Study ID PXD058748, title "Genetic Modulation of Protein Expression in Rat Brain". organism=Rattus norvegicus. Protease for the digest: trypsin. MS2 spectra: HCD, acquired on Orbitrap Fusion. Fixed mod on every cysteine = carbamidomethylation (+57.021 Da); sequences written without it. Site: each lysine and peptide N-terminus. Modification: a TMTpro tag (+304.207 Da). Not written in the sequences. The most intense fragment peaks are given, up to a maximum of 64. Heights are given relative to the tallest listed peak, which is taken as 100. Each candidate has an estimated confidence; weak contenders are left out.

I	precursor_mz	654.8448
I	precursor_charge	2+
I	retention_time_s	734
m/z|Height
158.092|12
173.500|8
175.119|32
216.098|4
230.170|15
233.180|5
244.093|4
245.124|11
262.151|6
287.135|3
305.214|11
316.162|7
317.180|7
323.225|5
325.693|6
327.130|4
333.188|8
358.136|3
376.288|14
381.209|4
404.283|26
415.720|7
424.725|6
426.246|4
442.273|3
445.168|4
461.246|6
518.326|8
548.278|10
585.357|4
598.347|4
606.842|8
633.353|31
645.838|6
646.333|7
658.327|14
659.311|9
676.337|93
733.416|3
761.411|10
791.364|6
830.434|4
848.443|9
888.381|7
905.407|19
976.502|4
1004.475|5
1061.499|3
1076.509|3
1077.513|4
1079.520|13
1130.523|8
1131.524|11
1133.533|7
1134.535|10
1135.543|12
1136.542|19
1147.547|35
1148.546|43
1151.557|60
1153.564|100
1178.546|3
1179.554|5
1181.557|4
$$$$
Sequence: VNDQSQASR (prob. 0.99)
Elemental formula: C46[13C]7H90N16[15N]2O20
Calculated monoisotopic mass: 1307.6754 Da
Precursor error: -0.3 ppm
Backbone bonds with an ion: 8 of 8
Species: Rattus norvegicus
Precursor neutral mass: 1307.675 Da
Stretches of unproven order: none
Annotation: 158.092 y1-NH3, 175.119 y1, 216.098 int(QS), 244.093 int(DQ), 245.124 y2-NH3, 262.151 y2, 287.135 int(SQA), 305.214 tag ion, 316.162 y3-NH3, 333.188 y3, 358.136 int(NDQ), 376.288 a1, 404.283 b1, 445.168 int(NDQS), 461.246 y4, 518.326 b2, 548.278 y5, 633.353 b3, 645.838 precursor-H2O^2, 646.333 precursor-NH3^2, 658.327 y6-H2O, 659.311 y6-NH3, 676.337 y6, 733.416 a4, 761.411 b4, 791.364 y7, 830.434 b5-H2O, 848.443 b5, 888.381 y8-NH3, 905.407 y8, 976.502 b6